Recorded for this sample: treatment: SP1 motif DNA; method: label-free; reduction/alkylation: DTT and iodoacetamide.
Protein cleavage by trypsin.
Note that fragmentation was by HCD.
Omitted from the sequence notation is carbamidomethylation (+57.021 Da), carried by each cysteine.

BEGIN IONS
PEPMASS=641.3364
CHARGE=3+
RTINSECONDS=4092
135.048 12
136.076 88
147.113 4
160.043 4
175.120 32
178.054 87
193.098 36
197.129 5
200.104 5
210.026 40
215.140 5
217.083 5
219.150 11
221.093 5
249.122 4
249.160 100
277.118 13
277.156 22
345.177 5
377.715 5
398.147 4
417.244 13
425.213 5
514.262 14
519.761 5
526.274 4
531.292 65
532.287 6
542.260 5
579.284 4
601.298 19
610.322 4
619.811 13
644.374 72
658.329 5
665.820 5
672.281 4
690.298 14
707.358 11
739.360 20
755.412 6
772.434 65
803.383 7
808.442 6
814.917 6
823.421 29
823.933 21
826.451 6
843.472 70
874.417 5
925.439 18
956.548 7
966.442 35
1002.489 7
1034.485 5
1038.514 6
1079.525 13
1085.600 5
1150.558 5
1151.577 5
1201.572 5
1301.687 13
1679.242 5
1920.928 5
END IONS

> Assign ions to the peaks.
175.12 y1 +R, 417.24 y3 +LE, 531.29 y4 +N, 644.37 y5 +I, 772.43 y6 +Q, 843.47 y7 +A, 956.55 y8 +I, 1085.60 y9 +E, 1301.69 y11 +SE, 823.42 y14++ +TDK, 277.16 b2 +YI, 966.44 b8, 1079.53 b9 +I, 1150.56 b10 +A, 514.26 y4-NH3, 755.41 y6-NH3, 377.72 y6-H2O++, 826.45 y7-NH3, 814.92 y14-NH3++, 249.16 a2, 197.13 int. IT-H2O, 200.10 int. AQ, 215.14 int. IT, 217.08 int. TD, 345.18 int. TDK, 136.08 imm Y

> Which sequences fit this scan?
YITDKSEEIAQINLER (0.99)

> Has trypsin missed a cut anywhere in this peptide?
1 (after K5).

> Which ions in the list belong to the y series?
y1, y3, y4, y5, y6, y7, y8, y9, y11 and y14.